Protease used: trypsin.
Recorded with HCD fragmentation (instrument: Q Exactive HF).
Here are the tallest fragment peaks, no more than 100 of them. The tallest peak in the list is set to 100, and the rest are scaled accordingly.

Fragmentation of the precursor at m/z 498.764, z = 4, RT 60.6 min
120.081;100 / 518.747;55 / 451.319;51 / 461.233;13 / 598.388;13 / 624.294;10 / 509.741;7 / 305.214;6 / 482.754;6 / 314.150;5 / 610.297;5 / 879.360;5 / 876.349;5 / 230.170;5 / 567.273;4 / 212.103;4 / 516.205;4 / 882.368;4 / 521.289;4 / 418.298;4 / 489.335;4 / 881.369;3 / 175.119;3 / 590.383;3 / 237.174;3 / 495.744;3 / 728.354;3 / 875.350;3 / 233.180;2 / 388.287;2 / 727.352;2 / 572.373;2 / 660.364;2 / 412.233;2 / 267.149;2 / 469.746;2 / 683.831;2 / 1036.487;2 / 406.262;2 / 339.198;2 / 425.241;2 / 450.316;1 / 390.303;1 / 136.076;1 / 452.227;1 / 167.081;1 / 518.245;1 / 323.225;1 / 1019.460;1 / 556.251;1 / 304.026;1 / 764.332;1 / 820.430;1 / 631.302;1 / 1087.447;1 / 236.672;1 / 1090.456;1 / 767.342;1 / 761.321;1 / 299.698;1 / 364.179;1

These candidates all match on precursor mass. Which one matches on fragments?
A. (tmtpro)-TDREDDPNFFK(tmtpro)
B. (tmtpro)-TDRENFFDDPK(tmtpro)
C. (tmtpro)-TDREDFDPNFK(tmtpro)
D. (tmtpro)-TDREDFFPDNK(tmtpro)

It's A: (tmtpro)-TDREDDPNFFK(tmtpro).

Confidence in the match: confident
Interpreted peaks:
immonium F	120.08
b6^2+	518.75
y1	451.32
b5^2+	461.23
y2	598.39
b8^2+	624.29
b6-18^2+	509.74
whole tag	305.21
b7^2+	567.27
PN internal	212.10
DRED internal	516.21
b2	521.29
b3-17	660.36
b6	1036.49
b1	406.26
b3^2+	339.20
b5-18^2+	452.23
b6-17	1019.46
y2^2+	299.70